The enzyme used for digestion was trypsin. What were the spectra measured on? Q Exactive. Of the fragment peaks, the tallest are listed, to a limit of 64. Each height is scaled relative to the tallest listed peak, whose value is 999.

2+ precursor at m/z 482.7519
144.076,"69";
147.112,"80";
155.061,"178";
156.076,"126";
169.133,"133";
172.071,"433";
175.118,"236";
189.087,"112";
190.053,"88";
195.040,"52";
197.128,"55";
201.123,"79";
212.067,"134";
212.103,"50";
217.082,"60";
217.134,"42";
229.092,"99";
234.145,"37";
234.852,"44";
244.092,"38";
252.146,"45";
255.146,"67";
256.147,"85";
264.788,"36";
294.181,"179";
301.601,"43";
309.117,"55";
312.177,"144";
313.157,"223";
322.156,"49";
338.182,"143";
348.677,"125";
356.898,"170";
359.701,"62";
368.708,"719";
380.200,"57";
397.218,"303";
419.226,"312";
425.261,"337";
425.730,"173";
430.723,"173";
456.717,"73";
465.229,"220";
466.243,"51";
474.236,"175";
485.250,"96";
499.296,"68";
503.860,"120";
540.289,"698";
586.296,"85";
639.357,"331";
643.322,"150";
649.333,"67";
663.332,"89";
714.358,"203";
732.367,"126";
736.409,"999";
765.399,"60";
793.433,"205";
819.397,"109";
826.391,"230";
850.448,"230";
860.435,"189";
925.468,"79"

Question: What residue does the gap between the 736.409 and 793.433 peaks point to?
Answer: Spacing 57.024 -> glycine (G), residue mass 57.021.

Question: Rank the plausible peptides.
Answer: NGGPVDIHR
Reliability: 99%

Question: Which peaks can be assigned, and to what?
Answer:
a2	144.076
int PV-CO	169.133
b2	172.071
y1	175.118
int PV	197.128
b3-NH3	212.067
int GGP	212.103
b3	229.092
b4-NH3	309.117
y2	312.177
y6-H2O++	359.701
y6++	368.708
y7++	397.218
y3	425.261
y8++	425.730
p-NH3++	474.236
y4	540.289
y5	639.357
y6	736.409
y7	793.433
y8	850.448

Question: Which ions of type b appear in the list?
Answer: b2 and b3.

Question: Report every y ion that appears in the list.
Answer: y1, y2, y3, y4, y5, y6, y7 and y8.

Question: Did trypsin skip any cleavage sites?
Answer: Missed cleavages: none.